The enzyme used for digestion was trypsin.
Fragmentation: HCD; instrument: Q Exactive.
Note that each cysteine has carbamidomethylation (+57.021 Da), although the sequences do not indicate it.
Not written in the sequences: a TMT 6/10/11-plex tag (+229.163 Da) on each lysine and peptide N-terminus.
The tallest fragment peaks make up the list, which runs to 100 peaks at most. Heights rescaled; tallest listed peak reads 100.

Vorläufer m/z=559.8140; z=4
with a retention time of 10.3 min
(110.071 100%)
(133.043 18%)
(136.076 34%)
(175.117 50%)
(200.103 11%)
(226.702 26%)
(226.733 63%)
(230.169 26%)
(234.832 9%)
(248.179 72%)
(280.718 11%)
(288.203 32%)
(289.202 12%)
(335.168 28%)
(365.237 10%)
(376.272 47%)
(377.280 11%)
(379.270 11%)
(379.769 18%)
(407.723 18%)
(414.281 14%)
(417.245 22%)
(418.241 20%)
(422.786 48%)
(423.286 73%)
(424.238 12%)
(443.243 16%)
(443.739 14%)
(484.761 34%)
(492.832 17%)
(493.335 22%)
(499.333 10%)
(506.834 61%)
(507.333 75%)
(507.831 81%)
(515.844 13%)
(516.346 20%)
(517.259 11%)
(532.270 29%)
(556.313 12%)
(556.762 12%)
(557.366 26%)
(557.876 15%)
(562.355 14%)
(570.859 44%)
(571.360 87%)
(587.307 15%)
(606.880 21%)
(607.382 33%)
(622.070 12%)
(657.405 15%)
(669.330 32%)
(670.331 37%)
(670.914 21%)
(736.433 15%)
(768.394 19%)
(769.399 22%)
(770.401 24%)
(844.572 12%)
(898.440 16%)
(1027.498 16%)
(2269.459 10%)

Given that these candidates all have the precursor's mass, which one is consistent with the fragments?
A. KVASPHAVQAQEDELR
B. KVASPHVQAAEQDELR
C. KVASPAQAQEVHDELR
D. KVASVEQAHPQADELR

C: KVASPAQAQEVHDELR.

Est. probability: 0.99
Annotated peaks: 110.071: H immonium | 507.831: b6++ iso2 | 507.333: b6++ iso1 | 506.834: b6++ | 175.117: y1 | 422.786: b4++ | 570.859: b7++ | 669.330: y5 | 288.203: y2 | 532.270: y4 | 335.168: y5++ | 230.169: tag ion | 417.245: y3 | 768.394: y6 | 844.572: b4 | 289.202: y2 iso1 | 379.270: b3++